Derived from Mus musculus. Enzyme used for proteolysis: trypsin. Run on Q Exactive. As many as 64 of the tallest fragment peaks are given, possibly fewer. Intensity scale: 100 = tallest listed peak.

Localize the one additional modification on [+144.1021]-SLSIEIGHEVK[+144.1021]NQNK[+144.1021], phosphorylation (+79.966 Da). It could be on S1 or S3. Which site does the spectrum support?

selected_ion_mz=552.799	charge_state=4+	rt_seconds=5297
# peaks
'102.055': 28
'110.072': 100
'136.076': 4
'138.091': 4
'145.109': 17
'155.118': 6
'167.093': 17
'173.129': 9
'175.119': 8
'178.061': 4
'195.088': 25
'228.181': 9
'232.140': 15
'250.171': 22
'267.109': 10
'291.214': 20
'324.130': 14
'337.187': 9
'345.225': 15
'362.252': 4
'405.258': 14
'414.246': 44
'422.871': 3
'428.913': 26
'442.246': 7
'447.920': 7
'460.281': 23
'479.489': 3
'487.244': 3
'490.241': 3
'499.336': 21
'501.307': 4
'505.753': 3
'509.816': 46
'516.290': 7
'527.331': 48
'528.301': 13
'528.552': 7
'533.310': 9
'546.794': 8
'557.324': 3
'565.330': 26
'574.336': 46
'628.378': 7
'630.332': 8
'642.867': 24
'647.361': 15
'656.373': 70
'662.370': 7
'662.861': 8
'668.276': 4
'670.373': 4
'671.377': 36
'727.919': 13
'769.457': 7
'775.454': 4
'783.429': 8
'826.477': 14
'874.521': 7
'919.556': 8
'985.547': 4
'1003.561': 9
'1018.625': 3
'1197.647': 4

[+144.1021]-SLS[+79.9663]IEIGHEVK[+144.1021]NQNK[+144.1021], with S3 as the site. The ions b1 at 232.140 and b2 at 345.225 fit S3 and not S1.

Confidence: 99%
Fragment annotation: {"immonium E": 102.055, "immonium H": 110.072, "cleaved tag": 145.109, "internal GH-CO": 167.093, "internal GH": 195.088, "b1": 232.140, "internal HE": 267.109, "y1": 291.214, "internal GHE": 324.130, "b2": 345.225, "y2": 405.258, "b3-H3PO4": 414.246, "y8(3+)": 428.913, "y9(3+)": 447.920, "y5(2+)": 460.281, "y6-NH3(2+)": 501.307, "y6(2+)": 509.816, "y3-NH3": 516.290, "b4-H3PO4": 527.331, "precursor-H3PO4(4+)": 528.301, "precursor-H3PO4(4+) 13C": 528.552, "y3": 533.310, "b9-H3PO4(2+)": 546.794, "y7-H2O(2+)": 565.330, "y7(2+)": 574.336, "y4-NH3": 630.332, "y8(2+)": 642.867, "y4": 647.361, "b5-H3PO4": 656.373, "y9-H2O(2+)": 662.370, "y9-NH3(2+)": 662.861, "y9(2+)": 671.377, "y10(2+)": 727.919, "b6-H3PO4": 769.457, "y11-H2O(2+)": 783.429, "b7-H3PO4": 826.477, "y5": 919.556, "y6": 1018.625}